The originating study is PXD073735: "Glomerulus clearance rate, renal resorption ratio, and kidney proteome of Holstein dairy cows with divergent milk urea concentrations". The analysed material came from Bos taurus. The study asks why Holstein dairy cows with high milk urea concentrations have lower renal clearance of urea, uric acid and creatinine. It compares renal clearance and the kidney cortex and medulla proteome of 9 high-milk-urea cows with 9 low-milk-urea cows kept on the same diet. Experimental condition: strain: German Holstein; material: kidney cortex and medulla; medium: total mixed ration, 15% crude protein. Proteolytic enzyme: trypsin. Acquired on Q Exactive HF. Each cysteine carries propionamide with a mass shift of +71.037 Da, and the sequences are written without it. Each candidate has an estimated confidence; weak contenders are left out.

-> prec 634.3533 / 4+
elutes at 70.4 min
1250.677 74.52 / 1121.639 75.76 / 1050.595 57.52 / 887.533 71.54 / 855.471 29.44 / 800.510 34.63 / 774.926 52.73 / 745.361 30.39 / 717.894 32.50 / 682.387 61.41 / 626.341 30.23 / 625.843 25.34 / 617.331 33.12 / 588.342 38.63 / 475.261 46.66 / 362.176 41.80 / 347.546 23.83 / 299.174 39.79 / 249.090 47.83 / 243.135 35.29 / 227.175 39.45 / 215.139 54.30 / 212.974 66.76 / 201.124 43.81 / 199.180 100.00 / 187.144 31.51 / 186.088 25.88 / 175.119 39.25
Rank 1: IITM[Oxidation]LPTSINAIEAYSGANGILKK
Match confidence: very strong
Elemental formula: C113H192N28O35S | Calculated mass: 2533.3826 Da | Matched intensity: 88% | Cleavages seen: 12 of 23 | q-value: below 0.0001 | Protein: 3-hydroxyisobutyrate dehydrogenase, mitochondrial (HIBADH, Q2HJD7) | Residues: 99-122 | Observed mass: 2533.384 Da | Residues whose order the peaks leave open: T3-M4, T7-I9, G17-K24
Fragment assignments:
int(NA) 186.09
int(IT-CO) 187.14
a2 199.18
int(SI) 201.12
int(IT) 215.14
b2 227.18
int(IE) 243.14
int(TM[Oxidation]) 249.09
int(INA) 299.17
int(ITM[Oxidation]) 362.18
b4 475.26
b5 588.34
y18+++ 617.33
y12++ 625.84
y12++ iso1 626.34
y13++ 682.39
y14++ 717.89
y15++ 774.93
y8 800.51
b8-H2O 855.47
y9 887.53
y10 1050.60
y11 1121.64
y12 1250.68